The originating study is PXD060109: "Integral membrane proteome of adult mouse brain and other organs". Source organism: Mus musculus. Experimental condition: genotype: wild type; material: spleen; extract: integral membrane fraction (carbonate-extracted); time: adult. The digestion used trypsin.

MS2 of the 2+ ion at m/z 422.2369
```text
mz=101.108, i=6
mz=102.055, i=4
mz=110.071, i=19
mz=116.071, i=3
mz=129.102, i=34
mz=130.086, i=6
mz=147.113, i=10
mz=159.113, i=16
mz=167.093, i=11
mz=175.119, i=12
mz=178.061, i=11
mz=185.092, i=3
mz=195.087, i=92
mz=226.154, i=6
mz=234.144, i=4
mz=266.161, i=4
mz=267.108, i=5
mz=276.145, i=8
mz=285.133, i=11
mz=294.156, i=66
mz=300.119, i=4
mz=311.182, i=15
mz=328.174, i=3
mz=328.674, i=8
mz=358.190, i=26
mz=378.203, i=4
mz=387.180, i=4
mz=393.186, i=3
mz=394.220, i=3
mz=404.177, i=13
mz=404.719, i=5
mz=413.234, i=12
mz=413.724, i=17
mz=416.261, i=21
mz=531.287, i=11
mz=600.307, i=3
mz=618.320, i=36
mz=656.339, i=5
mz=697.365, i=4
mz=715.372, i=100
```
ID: KPSDLAGR [99%]
Elemental formula: C35H62N12O12; Monoisotopic mass: 842.4610 Da; Precursor error: -2.1 ppm; Explained intensity: 42%; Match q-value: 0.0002
Ions assigned: 715.372 y7, 618.320 y6, 358.190 y7²⁺, 416.261 y4, 413.724 precursor-NH3²⁺, 413.234 precursor-H2O²⁺, 175.119 y1, 531.287 y5, 101.108 a1, 226.154 b2, 697.365 y7-H2O, 300.119 internal-PSD, 600.307 y6-H2O, 185.092 internal-PS